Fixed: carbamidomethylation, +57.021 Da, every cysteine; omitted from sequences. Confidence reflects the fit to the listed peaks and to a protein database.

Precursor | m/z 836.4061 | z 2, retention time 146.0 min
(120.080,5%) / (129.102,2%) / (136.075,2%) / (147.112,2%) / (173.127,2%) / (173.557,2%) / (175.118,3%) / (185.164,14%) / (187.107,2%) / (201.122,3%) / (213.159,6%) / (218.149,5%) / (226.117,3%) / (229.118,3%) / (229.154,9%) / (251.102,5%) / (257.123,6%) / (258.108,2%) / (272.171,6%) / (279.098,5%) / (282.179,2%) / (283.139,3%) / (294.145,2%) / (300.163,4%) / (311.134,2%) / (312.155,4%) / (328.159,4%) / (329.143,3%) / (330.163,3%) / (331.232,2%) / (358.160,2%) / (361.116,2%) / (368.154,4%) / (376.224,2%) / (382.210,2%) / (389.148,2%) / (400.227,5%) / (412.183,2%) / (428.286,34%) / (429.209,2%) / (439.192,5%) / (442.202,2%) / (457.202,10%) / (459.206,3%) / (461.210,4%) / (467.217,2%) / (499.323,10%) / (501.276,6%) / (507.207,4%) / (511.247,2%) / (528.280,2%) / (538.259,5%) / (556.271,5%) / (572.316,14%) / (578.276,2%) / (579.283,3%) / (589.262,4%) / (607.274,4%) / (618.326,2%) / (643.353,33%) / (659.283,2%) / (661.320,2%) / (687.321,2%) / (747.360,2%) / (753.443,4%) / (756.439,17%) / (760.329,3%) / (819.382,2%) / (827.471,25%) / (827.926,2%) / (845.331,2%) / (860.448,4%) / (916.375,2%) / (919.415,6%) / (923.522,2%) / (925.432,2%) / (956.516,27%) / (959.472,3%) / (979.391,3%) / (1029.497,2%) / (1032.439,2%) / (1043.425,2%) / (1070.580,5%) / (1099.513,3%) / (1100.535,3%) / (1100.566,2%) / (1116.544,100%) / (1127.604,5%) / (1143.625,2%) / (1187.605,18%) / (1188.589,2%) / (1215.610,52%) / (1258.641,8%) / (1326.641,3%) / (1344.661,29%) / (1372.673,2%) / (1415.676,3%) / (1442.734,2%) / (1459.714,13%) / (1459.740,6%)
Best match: AGAGAEVCEAIAATGAPR
Certainty: 99%
PTMs: only the fixed ones
Mass error: -4.2 ppm
Matched intensity: 57%
Backbone bonds with an ion: 13 of 17
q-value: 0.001
Fragment ions:
* 175.12 = y1
* 201.12 = EV-CO internal
* 226.12 = GAP internal
* 229.12 = EV internal
* 257.12 = b4
* 258.11 = GAE internal
* 272.17 = y2
* 328.16 = b5
* 329.14 = AGAE internal
* 361.12 = CEA internal
* 389.15 = EVC internal
* 400.23 = y4
* 429.21 = a6
* 439.19 = b6-H2O
* 457.20 = b6
* 501.28 = y5
* 538.26 = b7-H2O
* 556.27 = b7
* 572.32 = y6
* 643.35 = y7
* 756.44 = y8
* 827.47 = y9
* 845.33 = b9
* 916.38 = b10
* 956.52 = y10
* 1099.51 = y11-NH3
* 1116.54 = y11
* 1215.61 = y12
* 1326.64 = y13-H2O
* 1344.66 = y13
* 1415.68 = y14

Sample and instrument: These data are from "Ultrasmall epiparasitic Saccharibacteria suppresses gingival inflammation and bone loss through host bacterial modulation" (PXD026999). The specimen is from Schaalia odontolytica. Sample details: material: cell wall; medium: brain heart infusion (BHI) broth; time: 24 h growth; extract: mutanolysin-released cell wall proteins. Proteolytic enzyme: trypsin. The instrument used was Orbitrap Fusion.